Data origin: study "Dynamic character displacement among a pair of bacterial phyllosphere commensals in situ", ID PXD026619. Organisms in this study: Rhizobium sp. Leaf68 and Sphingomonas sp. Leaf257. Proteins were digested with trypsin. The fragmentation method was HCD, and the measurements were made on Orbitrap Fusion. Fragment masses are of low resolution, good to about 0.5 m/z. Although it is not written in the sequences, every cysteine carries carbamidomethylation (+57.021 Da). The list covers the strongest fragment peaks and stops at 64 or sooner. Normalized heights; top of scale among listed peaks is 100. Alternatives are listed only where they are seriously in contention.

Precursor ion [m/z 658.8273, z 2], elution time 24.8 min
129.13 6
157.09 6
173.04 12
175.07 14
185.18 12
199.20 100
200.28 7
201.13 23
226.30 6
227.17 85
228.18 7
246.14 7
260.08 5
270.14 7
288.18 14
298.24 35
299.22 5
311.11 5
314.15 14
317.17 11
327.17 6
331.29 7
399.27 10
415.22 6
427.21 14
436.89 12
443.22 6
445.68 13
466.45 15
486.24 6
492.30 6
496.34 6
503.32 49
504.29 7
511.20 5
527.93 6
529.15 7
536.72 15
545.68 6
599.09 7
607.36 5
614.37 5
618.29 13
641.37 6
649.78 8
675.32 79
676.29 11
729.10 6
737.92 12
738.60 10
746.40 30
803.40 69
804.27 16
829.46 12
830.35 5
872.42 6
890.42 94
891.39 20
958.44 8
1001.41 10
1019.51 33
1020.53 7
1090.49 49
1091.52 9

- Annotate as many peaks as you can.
    175.07 y1 +R
  246.14 y2 +A
  317.17 y3 +A
  503.32 y5 +GE
  618.29 y6 +D
  675.32 y7 +G
  746.40 y8 +A
  803.40 y9 +G
  890.42 y10 +S
  445.68 y10 2+
  1019.51 y11 +E
  1090.49 y12 +A
  545.68 y12 2+
  227.17 b2 +LL
  298.24 b3 +A
  427.21 b4 +E
  157.09 y1-H2O
  872.42 y10-H2O
  436.89 y10-H2O 2+
  1001.41 y11-H2O
  536.72 y12-H2O 2+
  496.34 b5-H2O
  199.20 a2
  270.14 a3
  399.27 a4
  614.37 a7
  649.78 parent-H2O 2+
  504.29 y5 M+1
  676.29 y7 M+1
  804.27 y9 M+1
  891.39 y10 M+1
  1020.53 y11 M+1
  1091.52 y12 M+1

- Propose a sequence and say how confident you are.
  #1 LLAESGAGDGEAAR | 99%

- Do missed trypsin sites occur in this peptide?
  None.